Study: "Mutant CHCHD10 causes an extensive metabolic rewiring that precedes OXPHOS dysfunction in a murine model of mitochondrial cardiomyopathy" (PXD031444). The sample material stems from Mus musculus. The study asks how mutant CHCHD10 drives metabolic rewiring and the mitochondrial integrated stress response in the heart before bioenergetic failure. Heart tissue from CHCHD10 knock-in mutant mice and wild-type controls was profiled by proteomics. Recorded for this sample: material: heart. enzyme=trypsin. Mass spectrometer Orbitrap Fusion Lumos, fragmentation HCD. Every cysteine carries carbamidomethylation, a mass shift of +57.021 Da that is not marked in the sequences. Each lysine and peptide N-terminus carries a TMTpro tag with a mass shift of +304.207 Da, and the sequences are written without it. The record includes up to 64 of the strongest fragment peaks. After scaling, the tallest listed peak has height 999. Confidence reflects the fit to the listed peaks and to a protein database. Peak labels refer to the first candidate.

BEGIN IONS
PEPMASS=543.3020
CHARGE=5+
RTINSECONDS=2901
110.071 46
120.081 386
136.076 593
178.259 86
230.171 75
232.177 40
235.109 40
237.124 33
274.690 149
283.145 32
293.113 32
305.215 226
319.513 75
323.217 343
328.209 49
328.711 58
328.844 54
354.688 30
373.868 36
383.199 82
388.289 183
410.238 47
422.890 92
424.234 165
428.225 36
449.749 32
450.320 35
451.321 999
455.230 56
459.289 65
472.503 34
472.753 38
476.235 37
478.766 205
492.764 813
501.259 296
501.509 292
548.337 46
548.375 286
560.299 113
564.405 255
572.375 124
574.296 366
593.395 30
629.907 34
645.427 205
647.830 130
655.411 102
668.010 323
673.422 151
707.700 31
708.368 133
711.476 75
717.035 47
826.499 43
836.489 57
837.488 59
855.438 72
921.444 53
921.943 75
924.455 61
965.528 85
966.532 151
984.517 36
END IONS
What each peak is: 451.32 [y1 +K], 564.41 [y2 +I], 711.48 [y3 +F], 826.50 [y4 +D], 629.91 [y5(2+) +K], 424.23 [b4(2+)], 984.52 [b5 +H], 492.76 [b5(2+)], 328.84 [b5(3+)], 574.30 [b6(2+) +Y], 383.20 [b6(3+)], 647.83 [b7(2+) +F], 668.01 [b10(3+) +CKD], 717.04 [b11(3+) +F], 548.34 [internal KD], 708.37 [internal CKD], 855.44 [internal FCKD], 110.07 [immonium H], 120.08 [immonium F], 136.08 [immonium Y], 305.22 [intact tag]
Best match: QREEHYFCKDFIK
How sure: 99%
Monoisotopic mass: 2711.4675 Da
Matched intensity: 54%
Bond coverage: 9 of 12
Source protein: ADP-ribose glycohydrolase MACROD1 (Macrod1, Q922B1)
Protein's organism: Mus musculus
Order taken from the database: Q1-E4